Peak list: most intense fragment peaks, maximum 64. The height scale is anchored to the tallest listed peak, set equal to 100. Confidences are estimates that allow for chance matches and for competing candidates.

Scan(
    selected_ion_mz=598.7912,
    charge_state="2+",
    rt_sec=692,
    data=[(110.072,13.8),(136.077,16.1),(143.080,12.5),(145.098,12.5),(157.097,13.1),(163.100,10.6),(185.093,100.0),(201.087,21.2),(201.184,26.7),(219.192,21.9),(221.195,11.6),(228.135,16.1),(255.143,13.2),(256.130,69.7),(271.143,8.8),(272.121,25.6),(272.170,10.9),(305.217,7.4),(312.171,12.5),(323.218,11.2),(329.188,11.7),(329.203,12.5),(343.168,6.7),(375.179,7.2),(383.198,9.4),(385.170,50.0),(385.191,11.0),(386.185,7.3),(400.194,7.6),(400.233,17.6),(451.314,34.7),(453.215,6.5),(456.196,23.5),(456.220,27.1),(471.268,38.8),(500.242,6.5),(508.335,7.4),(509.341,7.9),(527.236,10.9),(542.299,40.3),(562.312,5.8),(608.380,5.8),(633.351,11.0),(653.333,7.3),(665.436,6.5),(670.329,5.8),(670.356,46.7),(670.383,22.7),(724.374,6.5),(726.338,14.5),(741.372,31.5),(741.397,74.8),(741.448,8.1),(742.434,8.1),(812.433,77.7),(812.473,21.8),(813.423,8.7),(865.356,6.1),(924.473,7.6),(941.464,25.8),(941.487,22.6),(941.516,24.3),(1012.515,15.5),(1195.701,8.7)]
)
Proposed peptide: (+42.01)-AAAEAAQAAAGPR
How sure: firm
Mods: acetylation on the N-terminus; Calculated monoisotopic mass: 1195.5945 Da; Precursor error: -22.3 ppm; Share of listed intensity explained: 59%; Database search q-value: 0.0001; Measured neutral mass: 1195.568 Da
Ion assignments:
143.08  int(AA)
157.10  a2
185.09  b2
201.09  int(AE)
228.14  a3
255.14  y2-NH3
256.13  b3
272.12  int(AAE)
272.17  y2
312.17  y3-NH3
329.19  y3
383.20  y4-NH3
385.17  b4
400.23  y4
471.27  y5
527.24  b6
542.30  y6
653.33  y7-NH3
670.36  y7
724.37  y8-NH3
726.34  b8
741.40  y8
812.43  y9
941.49  y10
1012.52  y11

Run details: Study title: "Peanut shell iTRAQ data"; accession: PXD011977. The material is from Arachis hypogaea. Conditions of this sample: run type: fraction series; material: shell; extract: high-pH reversed-phase peptide fraction; itraq channels: mixed treatment conditions. The peptides come from proteins digested with trypsin. Instrument | TripleTOF 5600.